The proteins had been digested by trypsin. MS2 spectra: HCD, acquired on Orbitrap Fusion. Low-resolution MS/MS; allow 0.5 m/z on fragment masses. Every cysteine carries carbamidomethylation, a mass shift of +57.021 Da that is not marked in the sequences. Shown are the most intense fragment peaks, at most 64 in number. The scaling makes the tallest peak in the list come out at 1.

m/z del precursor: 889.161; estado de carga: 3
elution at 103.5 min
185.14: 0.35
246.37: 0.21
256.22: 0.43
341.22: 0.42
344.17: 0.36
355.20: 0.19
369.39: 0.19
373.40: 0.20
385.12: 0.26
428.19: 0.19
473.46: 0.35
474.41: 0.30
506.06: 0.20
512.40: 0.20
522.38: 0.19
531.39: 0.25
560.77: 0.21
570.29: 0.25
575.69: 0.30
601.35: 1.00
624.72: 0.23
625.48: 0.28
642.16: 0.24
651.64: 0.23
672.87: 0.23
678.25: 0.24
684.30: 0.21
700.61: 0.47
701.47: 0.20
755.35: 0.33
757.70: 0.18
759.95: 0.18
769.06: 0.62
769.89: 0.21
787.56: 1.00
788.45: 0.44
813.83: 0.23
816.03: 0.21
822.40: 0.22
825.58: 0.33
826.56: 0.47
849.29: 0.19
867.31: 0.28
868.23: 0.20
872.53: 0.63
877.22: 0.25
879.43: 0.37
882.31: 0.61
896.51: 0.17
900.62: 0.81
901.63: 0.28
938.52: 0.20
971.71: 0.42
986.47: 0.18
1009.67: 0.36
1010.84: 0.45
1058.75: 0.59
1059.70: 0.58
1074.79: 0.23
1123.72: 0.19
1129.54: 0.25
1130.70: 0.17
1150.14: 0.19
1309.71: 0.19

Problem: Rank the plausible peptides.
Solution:
- LAALEGGAAALALASGQAASALSVQNLAR | secure, 99%

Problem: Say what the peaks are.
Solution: 787.56 (y7), 601.35 (y5), 900.62 (y8), 769.06 (b18++), 1058.75 (y10), 700.61 (y6), 788.45 (y7 M+1), 256.22 (b3), 971.71 (y9), 1009.67 (b12), 473.46 (y4), 185.14 (b2), 825.58 (b10), 901.63 (y8 M+1), 246.37 (y2), 701.47 (y6 M+1), 938.52 (b11), 369.39 (b4)